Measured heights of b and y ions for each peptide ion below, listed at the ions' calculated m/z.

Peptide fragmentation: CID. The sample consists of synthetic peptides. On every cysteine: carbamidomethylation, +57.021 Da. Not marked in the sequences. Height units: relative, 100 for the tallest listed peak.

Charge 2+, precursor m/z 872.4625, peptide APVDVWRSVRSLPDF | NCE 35
{268.166, 1} = b3
{281.113, 1} = y2
{378.166, 2} = y3
{383.193, 1} = b4
{456.240, 1} = b8 2+
{460.745, 1} = y8 2+
{482.261, 1} = b5
{491.250, 1} = y4
{505.775, 1} = b9 2+
{538.796, 1} = y9 2+
{578.282, 1} = y5
{583.825, 3} = b10 2+
{627.341, 2} = b11 2+
{631.836, 1} = y10 2+
{668.340, 1} = b6
{681.370, 25} = y11 2+
{683.883, 5} = b12 2+
{732.410, 1} = b13 2+
{734.383, 1} = y6
{738.883, 4} = y12 2+
{788.418, 1} = y13 2+
{789.923, 100} = b14 2+
{824.441, 2} = b7
{833.452, 1} = y7
{836.944, 1} = y14 2+
{911.473, 1} = b8
{920.484, 3} = y8
{1010.542, 1} = b9
{1076.585, 1} = y9
{1166.643, 1} = b10
{1253.675, 1} = b11
{1262.664, 1} = y10
{1361.732, 1} = y11
{1366.759, 1} = b12
{1476.759, 1} = y12
{1578.839, 1} = b14
{1672.881, 1} = y14

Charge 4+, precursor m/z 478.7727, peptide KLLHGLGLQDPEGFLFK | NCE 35
{147.113, 1} = y1
{178.139, 1} = b3 2+
{221.483, 1} = b6 3+
{240.490, 1} = b7 3+
{242.186, 1} = b2
{246.668, 1} = b4 2+
{275.179, 1} = b5 2+
{277.670, 1} = y4 2+
{278.185, 1} = b8 3+
{294.181, 4} = y2
{306.181, 3} = y5 2+
{320.871, 16} = b9 3+
{331.721, 1} = b6 2+
{355.270, 1} = b3
{359.213, 30} = b10 3+
{370.703, 1} = y6 2+
{391.564, 13} = b11 3+
{407.265, 5} = y3
{416.774, 24} = b8 2+
{419.229, 70} = y7 2+
{434.579, 37} = b12 3+
{453.586, 8} = b13 3+
{480.803, 1} = b9 2+
{492.329, 1} = b4
{502.609, 2} = b14 3+
{538.317, 100} = b10 2+
{540.772, 4} = y9 2+
{549.351, 1} = b5
{554.334, 4} = y4
{557.635, 1} = y15 3+
{586.843, 11} = b11 2+
{589.326, 4} = b16 3+
{595.330, 1} = y16 3+
{597.314, 1} = y10 2+
{611.355, 33} = y5
{625.824, 1} = y11 2+
{651.364, 6} = b12 2+
{662.435, 1} = b6
{679.875, 5} = b13 2+
{710.877, 1} = y13 2+
{719.456, 1} = b7
{740.398, 6} = y6
{753.409, 6} = b14 2+
{779.407, 1} = y14 2+
{809.951, 5} = b15 2+
{832.540, 1} = b8
{837.451, 16} = y7
{952.477, 2} = y8
{960.599, 1} = b9
{1075.626, 1} = b10
{1080.536, 1} = y9

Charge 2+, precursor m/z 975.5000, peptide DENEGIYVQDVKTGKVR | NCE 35
{274.187, 1} = y2
{359.120, 2} = b3
{402.282, 2} = y3
{459.304, 9} = y4
{488.162, 3} = b4
{515.804, 2} = y9 2+
{545.184, 4} = b5
{560.352, 22} = y5
{565.338, 2} = y10 2+
{646.870, 13} = y11 2+
{658.268, 7} = b6
{688.446, 28} = y6
{695.828, 1} = b12 2+
{703.412, 4} = y12 2+
{731.922, 38} = y13 2+
{746.352, 1} = b13 2+
{787.515, 90} = y7
{796.444, 11} = y14 2+
{821.331, 7} = b7
{838.910, 1} = b15 2+
{853.465, 34} = y15 2+
{888.444, 1} = b16 2+
{902.542, 34} = y8
{917.987, 50} = y16 2+
{920.400, 8} = b8
{1030.600, 64} = y9
{1048.458, 3} = b9
{1129.669, 52} = y10
{1163.485, 9} = b10
{1262.554, 4} = b11
{1292.732, 100} = y11
{1390.649, 1} = b12
{1405.816, 5} = y12
{1462.838, 13} = y13
{1491.696, 4} = b13
{1548.718, 1} = b14
{1591.880, 2} = y14
{1676.813, 3} = b15
{1705.923, 1} = y15
{1775.881, 4} = b16

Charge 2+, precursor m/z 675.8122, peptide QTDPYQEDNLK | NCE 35
{230.114, 4} = b2
{260.197, 5} = y2
{345.140, 8} = b3
{373.688, 1} = y6 2+
{374.240, 9} = y3
{442.193, 1} = b4
{455.219, 1} = y7 2+
{489.267, 24} = y4
{503.746, 100} = y8 2+
{561.259, 23} = y9 2+
{605.257, 5} = b5
{618.309, 60} = y5
{733.315, 2} = b6
{746.368, 40} = y6
{862.358, 3} = b7
{909.431, 6} = y7
{977.385, 3} = b8
{1006.484, 44} = y8
{1091.428, 1} = b9
{1121.511, 20} = y9
{1204.512, 3} = b10
{1222.559, 2} = y10

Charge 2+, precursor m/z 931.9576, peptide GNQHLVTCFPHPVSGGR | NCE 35
{289.162, 2} = y3
{300.130, 4} = b3
{376.194, 11} = y4
{437.189, 13} = b4
{475.262, 6} = y5
{477.251, 2} = y9 2+
{529.248, 3} = b9 2+
{550.273, 32} = b5
{557.267, 8} = y10 2+
{572.315, 68} = y6
{607.790, 2} = y11 2+
{646.304, 2} = b11 2+
{649.342, 42} = b6
{657.325, 8} = y12 2+
{709.374, 11} = y7
{713.867, 5} = y13 2+
{744.364, 5} = b13 2+
{750.389, 17} = b7
{782.396, 42} = y14 2+
{787.880, 3} = b14 2+
{806.427, 70} = y8
{816.391, 8} = b15 2+
{846.425, 20} = y15 2+
{910.420, 31} = b8
{953.495, 32} = y9
{1057.488, 35} = b9
{1113.526, 24} = y10
{1154.541, 6} = b10
{1214.573, 100} = y11
{1291.600, 61} = b11
{1313.642, 73} = y12
{1388.653, 6} = b12
{1426.726, 25} = y13
{1487.721, 7} = b13
{1563.785, 3} = y14
{1574.753, 3} = b14
{1631.775, 2} = b15

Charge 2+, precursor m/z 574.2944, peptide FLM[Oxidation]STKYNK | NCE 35
{261.156, 34} = y2
{261.160, 34} = b2
{327.184, 1} = y5 2+
{370.701, 1} = y6 2+
{408.195, 17} = b3
{424.219, 22} = y3
{444.218, 100} = y7 2+
{444.220, 100} = b7 2+
{495.227, 3} = b4
{501.242, 47} = b8 2+
{552.314, 14} = y4
{596.275, 4} = b5
{653.362, 16} = y5
{724.370, 8} = b6
{740.394, 79} = y6
{887.429, 91} = y7
{887.433, 91} = b7
{1000.513, 2} = y8
{1001.476, 21} = b8

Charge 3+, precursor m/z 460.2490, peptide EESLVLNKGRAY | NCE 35
{182.081, 1} = y1
{205.113, 1} = y3 2+
{233.624, 1} = y4 2+
{253.118, 1} = y2
{259.092, 1} = b2
{297.672, 2} = y5 2+
{346.124, 3} = b3
{354.693, 17} = y6 2+
{409.219, 1} = y3
{411.235, 100} = y7 2+
{457.253, 1} = b8 2+
{460.769, 1} = y8 2+
{466.241, 7} = y4
{517.311, 9} = y9 2+
{558.277, 1} = b5
{560.827, 27} = y10 2+
{594.336, 4} = y5
{625.349, 1} = y11 2+
{671.361, 1} = b6
{708.379, 8} = y6
{785.404, 1} = b7
{821.463, 1} = y7
{920.531, 1} = y8

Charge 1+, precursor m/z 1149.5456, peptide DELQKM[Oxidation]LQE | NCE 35
{358.161, 6} = b3
{389.203, 6} = y3
{486.219, 18} = b4
{536.238, 6} = y4
{614.314, 14} = b5
{664.333, 30} = y5
{761.350, 44} = b6
{792.392, 14} = y6
{874.434, 63} = b7
{905.476, 31} = y7
{1002.492, 100} = b8
{1034.519, 41} = y8

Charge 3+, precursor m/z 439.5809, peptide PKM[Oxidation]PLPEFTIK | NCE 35
{147.113, 2} = y1
{181.126, 1} = y3 2+
{187.099, 1} = b3 2+
{226.155, 3} = b2
{260.197, 43} = y2
{292.167, 51} = b5 2+
{319.181, 1} = y5 2+
{361.245, 2} = y3
{367.708, 30} = y6 2+
{373.190, 4} = b3
{405.215, 4} = b7 2+
{424.250, 3} = y7 2+
{470.243, 2} = b4
{478.749, 1} = b8 2+
{508.313, 7} = y4
{529.273, 5} = b9 2+
{546.294, 4} = y9 2+
{583.327, 11} = b5
{585.815, 3} = b10 2+
{610.341, 5} = y10 2+
{637.356, 4} = y5
{680.380, 1} = b6
{734.408, 100} = y6
{809.423, 1} = b7
{847.492, 1} = y7
{944.545, 1} = y8
{956.491, 1} = b8

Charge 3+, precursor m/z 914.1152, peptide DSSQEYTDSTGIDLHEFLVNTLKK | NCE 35
{275.208, 1} = y2
{302.195, 1} = y5 2+
{388.292, 1} = y3
{408.271, 1} = y7 2+
{418.157, 1} = b4
{481.805, 1} = y8 2+
{489.340, 1} = y4
{546.327, 1} = y9 2+
{547.199, 8} = b5
{603.382, 2} = y5
{614.856, 2} = y10 2+
{671.398, 10} = y11 2+
{702.451, 2} = y6
{710.263, 8} = b6
{728.912, 12} = y12 2+
{785.454, 6} = y13 2+
{811.310, 9} = b7
{813.964, 15} = y14 2+
{815.535, 4} = y7
{825.350, 4} = b15 2+
{864.488, 7} = y15 2+
{889.871, 4} = b16 2+
{908.004, 2} = y16 2+
{926.337, 2} = b8
{962.603, 4} = y8
{963.405, 2} = b17 2+
{965.518, 38} = y17 2+
{1013.369, 1} = b9
{1016.042, 92} = y18 2+
{1019.947, 1} = b18 2+
{1069.482, 2} = b19 2+
{1091.646, 3} = y9
{1097.573, 100} = y19 2+
{1114.417, 4} = b10
{1126.503, 1} = b20 2+
{1162.094, 64} = y20 2+
{1171.439, 1} = b11
{1177.027, 2} = b21 2+
{1226.124, 3} = y21 2+
{1228.705, 3} = y10
{1233.569, 1} = b22 2+
{1269.640, 5} = y22 2+
{1284.523, 3} = b12
{1313.156, 1} = y23 2+
{1341.789, 2} = y11
{1399.550, 1} = b13
{1456.816, 1} = y12
{1512.634, 1} = b14
{1569.900, 1} = y13
{1626.921, 1} = y14
{1649.693, 1} = b15
{1815.001, 1} = y16

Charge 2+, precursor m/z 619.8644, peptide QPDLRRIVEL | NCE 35
{226.119, 1} = b2
{261.145, 4} = y2
{305.669, 1} = b5 2+
{315.203, 1} = y5 2+
{341.146, 10} = b3
{360.213, 6} = y3
{393.253, 11} = y6 2+
{440.262, 2} = b7 2+
{449.795, 60} = y7 2+
{454.230, 3} = b4
{473.297, 3} = y4
{507.309, 63} = y8 2+
{554.317, 100} = b9 2+
{555.835, 7} = y9 2+
{629.398, 3} = y5
{766.432, 1} = b6
{785.499, 2} = y6
{879.516, 1} = b7
{898.583, 3} = y7
{978.584, 3} = b8
{1013.610, 3} = y8
{1107.627, 1} = b9
{1110.663, 1} = y9